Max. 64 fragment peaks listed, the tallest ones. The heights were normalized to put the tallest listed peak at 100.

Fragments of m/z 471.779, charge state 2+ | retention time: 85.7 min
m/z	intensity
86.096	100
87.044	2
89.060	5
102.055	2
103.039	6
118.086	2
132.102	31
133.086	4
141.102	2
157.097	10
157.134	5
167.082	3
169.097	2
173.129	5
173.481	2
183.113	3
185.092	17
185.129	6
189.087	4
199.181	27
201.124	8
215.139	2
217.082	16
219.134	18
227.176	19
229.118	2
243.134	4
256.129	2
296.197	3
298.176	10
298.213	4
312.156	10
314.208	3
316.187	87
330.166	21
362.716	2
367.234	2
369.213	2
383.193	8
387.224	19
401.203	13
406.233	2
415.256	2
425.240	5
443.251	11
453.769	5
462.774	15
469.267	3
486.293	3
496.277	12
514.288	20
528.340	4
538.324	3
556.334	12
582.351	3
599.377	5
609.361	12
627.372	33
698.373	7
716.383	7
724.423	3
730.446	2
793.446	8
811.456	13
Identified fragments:
86.096 → immonium L/I
316.187 → y3
627.372 → b6
132.102 → y1
199.181 → a2
330.166 → internal LSE
387.224 → y4
227.176 → b2
219.134 → y2
185.092 → internal PS
217.082 → internal SE
462.774 → prec-H2O²⁺
811.456 → b8
401.203 → internal SELA
556.334 → b5
609.361 → b6-H2O
443.251 → b4
298.176 → y3-H2O
312.156 → internal LSE-H2O
157.097 → internal PS-CO
201.124 → y2-H2O
793.446 → b8-H2O
698.373 → y7-H2O
716.383 → y7
185.129 → internal LA
425.240 → b4-H2O
157.134 → internal LA-CO
599.377 → a6
189.087 → internal SE-CO
528.340 → a5
243.134 → internal EL
724.423 → b7
167.082 → internal PS-H2O
538.324 → b5-H2O
314.208 → b3
296.197 → b3-H2O
169.097 → internal AP
415.256 → a4
141.102 → internal AP-CO
102.055 → immonium E
256.129 → internal APS
215.139 → internal EL-CO
369.213 → y4-H2O
Rank 1: ILSELAPSL
Confidence: 0.99
Next best: none close
PTMs: none | Calculated monoisotopic mass: 941.5433 Da | Species: Homo sapiens | Precursor neutral mass: 941.543 Da | Order not fixed by the main ion series: none

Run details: The sample originates from Homo sapiens. Conditions of this sample: run type: fraction series; strain: SK-N-MC expressing HLA-A*02:01; material: cells; health: Ewing sarcoma; treatment: interferon gamma; dose: 100 IU/mL; time: 24 h; extract: HLA class I peptides (bb7.2 immunoprecipitation); fraction: 4. Protease digestion: not performed. Spectra were recorded on Orbitrap Fusion using HCD fragmentation.